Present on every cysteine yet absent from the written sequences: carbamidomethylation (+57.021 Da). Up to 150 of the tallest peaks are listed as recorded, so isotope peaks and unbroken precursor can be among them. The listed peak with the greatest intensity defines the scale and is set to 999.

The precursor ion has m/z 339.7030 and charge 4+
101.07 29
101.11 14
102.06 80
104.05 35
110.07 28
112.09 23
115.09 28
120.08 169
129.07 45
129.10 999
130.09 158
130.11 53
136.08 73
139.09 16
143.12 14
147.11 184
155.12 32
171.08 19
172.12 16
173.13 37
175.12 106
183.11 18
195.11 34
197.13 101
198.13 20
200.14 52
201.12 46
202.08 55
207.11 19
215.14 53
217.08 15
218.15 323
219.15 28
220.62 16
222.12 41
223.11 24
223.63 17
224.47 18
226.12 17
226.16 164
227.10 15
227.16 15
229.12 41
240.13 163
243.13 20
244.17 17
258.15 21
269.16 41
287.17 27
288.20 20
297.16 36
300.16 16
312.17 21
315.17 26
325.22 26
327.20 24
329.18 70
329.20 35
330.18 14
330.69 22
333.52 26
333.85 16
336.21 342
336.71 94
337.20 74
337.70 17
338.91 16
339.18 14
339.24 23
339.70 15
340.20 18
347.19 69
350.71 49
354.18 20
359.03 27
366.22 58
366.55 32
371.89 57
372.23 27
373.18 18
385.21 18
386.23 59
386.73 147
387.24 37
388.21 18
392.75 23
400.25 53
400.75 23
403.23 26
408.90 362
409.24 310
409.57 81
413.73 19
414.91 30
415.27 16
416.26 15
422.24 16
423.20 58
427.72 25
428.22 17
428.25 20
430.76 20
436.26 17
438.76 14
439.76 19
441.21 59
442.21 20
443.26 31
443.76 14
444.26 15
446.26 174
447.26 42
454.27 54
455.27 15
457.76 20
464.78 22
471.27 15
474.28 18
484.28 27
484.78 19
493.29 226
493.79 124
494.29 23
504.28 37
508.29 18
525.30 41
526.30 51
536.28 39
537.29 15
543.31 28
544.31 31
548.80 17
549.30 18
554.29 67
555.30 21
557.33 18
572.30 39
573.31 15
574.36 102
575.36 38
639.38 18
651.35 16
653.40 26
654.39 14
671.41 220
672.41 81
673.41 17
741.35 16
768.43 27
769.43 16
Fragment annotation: 101.11 = imm(K) | 102.06 = imm(E) | 129.10 = y1-H2O+ | 130.09 = y1-NH3+ | 130.11 = y1-H2O+ isotope | 147.11 = y1+ | 200.14 = y2-H2O+ | 201.12 = y2-NH3+ | 202.08 = int(GGS) | 215.14 = a2+ | 218.15 = y2+ | 219.15 = y2+ isotope | 223.63 = y4++ | 224.47 = y6+++ | 240.13 = int(GSL-H2O) | 243.13 = b2+ | 258.15 = int(GSL) | 297.16 = int(EKG-H2O) | 300.16 = int(VEA) | 315.17 = int(EKG) | 325.22 = int(PKV) | 327.20 = y6-H2O++ | 329.18 = y3-H2O+ | 330.18 = int(KGGS) | 336.21 = y6++ | 336.71 = y6++ isotope | 339.24 = int(LPK) | 339.70 = parent++++ | 347.19 = y3+ | 371.89 = y11+++ | 372.23 = y11+++ isotope | 392.75 = y7++ | 414.91 = y12+++ | 428.25 = b4+ | 436.26 = y8++ | 446.26 = y4+ | 447.26 = y4+ isotope | 454.27 = int(PKVE) | 455.27 = int(PKVE) isotope | 464.78 = y9++ | 484.28 = y10-H2O++ | 484.78 = y10-H2O++ isotope | 493.29 = y10++ | 493.79 = y10++ isotope | 494.29 = y10++ 2nd isotope | 525.30 = int(PKVEA) | 544.31 = a6+ | 554.29 = b6-H2O+ | 555.30 = b6-H2O+ isotope | 557.33 = y11++ | 572.30 = b6+ | 573.31 = b6+ isotope | 574.36 = y5+ | 575.36 = y5+ isotope | 653.40 = y6-H2O+ | 654.39 = y6-NH3+ | 671.41 = y6+ | 672.41 = y6+ isotope | 673.41 = y6+ 2nd isotope
Call: IEKGGSLPKVEAK
Confidence: 0.99
Other contenders: none
Elemental formula: C60H106N16O19 | Calculated mass: 1354.7820 Da | Precursor error: +0.6 ppm | Intensity explained: 56% | Protein match: Nucleophosmin (NPM1, P06748) | Taxon: Homo sapiens

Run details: The biological material was derived from Homo sapiens. The study develops serial RNA interactome capture (serIC), repeated oligo-dT purification of UV-crosslinked poly(A) RNA-protein complexes, and applies it to nuclei of proliferating K562 cells to define the nuclear RNA-binding proteome. UV-crosslinked samples are compared with non-crosslinked controls across several replicate experiments. Whole proteomes of nuclear and cytoplasmic fractions are also measured for protein abundance. Experimental condition: strain: K562; material: nuclear fraction; extract: total protein; method: nanoLC-MS/MS Q Exactive Plus, data-dependent. Acquired with HCD fragmentation.